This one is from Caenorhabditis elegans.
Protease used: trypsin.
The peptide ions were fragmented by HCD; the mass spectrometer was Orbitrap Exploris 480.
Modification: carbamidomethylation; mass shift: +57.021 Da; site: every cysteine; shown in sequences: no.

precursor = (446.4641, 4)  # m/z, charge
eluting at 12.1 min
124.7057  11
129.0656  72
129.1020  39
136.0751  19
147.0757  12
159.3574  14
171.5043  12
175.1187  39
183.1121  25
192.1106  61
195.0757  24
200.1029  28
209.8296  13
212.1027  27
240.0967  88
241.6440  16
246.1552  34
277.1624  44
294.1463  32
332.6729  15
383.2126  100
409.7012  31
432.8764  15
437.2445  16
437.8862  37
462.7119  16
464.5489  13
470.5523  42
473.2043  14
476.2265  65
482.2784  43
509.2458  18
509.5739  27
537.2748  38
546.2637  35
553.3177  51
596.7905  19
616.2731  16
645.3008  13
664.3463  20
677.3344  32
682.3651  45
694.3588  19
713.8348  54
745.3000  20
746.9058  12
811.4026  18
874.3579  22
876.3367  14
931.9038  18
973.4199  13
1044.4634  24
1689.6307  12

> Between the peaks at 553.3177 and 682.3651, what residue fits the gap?
With a residue mass of 129.0426, glutamate (E) matches the gap of 129.0474.

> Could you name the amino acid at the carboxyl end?
Arginine, symbol R.

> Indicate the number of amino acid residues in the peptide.
15 residues long.

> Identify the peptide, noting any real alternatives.
EQVDDRQTEEAVHAR
Certainty: 99%

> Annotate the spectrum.
175.1187 -> y1; 192.1106 -> y3(2+); 240.0967 -> b2-H2O; 241.6440 -> y4(2+); 246.1552 -> y2; 277.1624 -> y5(2+); 383.2126 -> y3; 437.8862 -> y11(3+); 476.2265 -> y12(3+); 482.2784 -> y4; 509.2458 -> y13(3+); 553.3177 -> y5; 664.3463 -> y6-H2O; 682.3651 -> y6; 713.8348 -> y12(2+); 811.4026 -> y7

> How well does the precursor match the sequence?
Calculated m/z 446.4646 implies an error of -1.1 ppm.